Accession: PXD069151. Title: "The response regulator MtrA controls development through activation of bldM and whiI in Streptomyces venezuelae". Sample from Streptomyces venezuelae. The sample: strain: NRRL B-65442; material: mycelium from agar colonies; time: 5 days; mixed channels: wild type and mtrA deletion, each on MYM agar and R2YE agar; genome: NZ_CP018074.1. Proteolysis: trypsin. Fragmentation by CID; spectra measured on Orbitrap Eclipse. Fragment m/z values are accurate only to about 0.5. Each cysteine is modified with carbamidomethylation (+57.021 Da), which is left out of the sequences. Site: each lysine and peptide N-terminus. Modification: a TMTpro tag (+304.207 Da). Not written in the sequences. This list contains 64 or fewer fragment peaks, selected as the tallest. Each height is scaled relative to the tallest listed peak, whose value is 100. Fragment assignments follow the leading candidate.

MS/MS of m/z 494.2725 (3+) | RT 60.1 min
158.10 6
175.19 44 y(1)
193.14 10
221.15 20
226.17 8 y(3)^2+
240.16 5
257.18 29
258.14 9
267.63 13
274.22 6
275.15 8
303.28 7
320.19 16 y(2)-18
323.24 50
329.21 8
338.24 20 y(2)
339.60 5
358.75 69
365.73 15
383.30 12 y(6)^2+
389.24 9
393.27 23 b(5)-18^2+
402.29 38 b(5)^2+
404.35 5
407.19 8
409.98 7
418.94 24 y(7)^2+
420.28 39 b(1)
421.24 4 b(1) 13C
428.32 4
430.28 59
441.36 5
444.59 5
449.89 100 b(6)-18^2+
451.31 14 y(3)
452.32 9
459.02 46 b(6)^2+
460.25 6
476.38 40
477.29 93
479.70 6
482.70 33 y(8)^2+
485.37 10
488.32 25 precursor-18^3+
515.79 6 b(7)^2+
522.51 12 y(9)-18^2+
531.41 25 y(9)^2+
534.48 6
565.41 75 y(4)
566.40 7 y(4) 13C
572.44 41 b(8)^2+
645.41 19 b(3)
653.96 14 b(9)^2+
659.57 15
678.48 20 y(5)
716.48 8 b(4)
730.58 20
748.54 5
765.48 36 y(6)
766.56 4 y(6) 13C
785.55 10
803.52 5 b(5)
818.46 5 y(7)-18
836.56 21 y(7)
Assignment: DPQASLNLYR
Chance of being right: 99%
Mods: only the fixed ones; Share of listed intensity explained: 56%; Bond coverage: 9 of 9; Source protein: Glutamate--tRNA ligase (gltX, A0A5P2BGU4); Position in protein: 263-272; Organism: Streptomyces venezuelae